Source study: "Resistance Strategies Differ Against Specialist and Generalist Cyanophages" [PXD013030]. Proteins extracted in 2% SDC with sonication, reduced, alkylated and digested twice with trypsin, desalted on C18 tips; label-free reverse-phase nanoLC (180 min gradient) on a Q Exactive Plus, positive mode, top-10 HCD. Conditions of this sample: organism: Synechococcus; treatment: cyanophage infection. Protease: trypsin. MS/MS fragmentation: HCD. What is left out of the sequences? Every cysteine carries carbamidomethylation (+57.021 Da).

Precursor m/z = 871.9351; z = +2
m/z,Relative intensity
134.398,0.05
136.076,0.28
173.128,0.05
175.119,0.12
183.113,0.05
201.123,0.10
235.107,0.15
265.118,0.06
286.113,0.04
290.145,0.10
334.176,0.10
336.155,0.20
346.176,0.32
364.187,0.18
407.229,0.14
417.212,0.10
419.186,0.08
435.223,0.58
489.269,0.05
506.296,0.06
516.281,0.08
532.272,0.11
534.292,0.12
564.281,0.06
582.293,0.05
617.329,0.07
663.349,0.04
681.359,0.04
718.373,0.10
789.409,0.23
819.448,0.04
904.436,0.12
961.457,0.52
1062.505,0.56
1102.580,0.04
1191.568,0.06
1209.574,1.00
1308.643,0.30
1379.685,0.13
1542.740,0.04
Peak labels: 175.119 is y1 +R | 290.145 is y2 +D | 419.186 is y3 +E | 532.272 is y4 +L | 718.373 is y6 +SV | 789.409 is y7 +A | 904.436 is y8 +D | 961.457 is y9 +G | 1062.505 is y10 +T | 1209.574 is y11 +F | 1308.643 is y12 +V | 1379.685 is y13 +A | 1542.740 is y14 +Y | 201.123 is b2 +VT | 364.187 is b3 +Y | 435.223 is b4 +A | 534.292 is b5 +V | 681.359 is b6 +F | 1191.568 is y11-H2O | 183.113 is b2-H2O | 346.176 is b3-H2O | 417.212 is b4-H2O | 516.281 is b5-H2O | 663.349 is b6-H2O | 173.128 is a2 | 407.229 is a4 | 506.296 is a5 | 235.107 is internal-YA | 265.118 is internal-TY | 334.176 is internal-YAV | 336.155 is internal-TYA | 136.076 is immonium Y
Proposed sequence: VTYAVFTGDASVLEDR, probability 99%
Mods: none | Formula: C77H119N19O27 | Backbone bonds with an ion: 13 of 15 | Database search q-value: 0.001 | Neutral mass: 1741.856 Da | Order not fixed by the main ion series: V1-T2, S11-V12